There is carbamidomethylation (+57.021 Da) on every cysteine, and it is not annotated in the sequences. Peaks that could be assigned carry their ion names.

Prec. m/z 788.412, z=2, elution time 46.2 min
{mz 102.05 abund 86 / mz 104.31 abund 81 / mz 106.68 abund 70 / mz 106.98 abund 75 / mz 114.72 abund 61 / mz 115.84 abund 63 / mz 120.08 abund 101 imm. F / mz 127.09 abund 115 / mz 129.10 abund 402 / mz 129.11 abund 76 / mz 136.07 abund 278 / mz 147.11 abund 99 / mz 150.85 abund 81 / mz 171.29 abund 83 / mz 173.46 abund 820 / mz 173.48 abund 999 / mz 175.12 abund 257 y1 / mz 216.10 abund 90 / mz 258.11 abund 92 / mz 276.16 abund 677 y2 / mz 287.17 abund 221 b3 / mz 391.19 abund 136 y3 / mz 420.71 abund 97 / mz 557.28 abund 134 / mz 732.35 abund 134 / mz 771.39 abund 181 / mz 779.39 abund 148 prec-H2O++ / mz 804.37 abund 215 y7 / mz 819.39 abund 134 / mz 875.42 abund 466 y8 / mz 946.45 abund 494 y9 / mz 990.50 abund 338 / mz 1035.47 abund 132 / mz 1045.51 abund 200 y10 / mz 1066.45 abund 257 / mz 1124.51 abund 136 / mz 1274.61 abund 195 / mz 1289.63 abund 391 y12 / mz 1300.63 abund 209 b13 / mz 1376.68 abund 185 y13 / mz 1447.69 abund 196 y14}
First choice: KASPFVAAANIDDTR
Conf.: 99%
Molecular formula: C68H110N20O23 | Calculated mass: 1574.8053 Da | Bond coverage: 10 of 14 | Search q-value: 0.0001 | Organism: Labeo rohita | Precursor neutral mass: 1574.809 Da | Residues whose order the peaks leave open: P4-F5, A9-D12

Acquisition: The biological source of the sample is Labeo rohita. Sample conditions: material: intestine tissue; treatment: vehicle (PBS injection); time: 48 hours post infection. Digestion: trypsin. The instrument in this experiment was Orbitrap Fusion; ions were fragmented by HCD.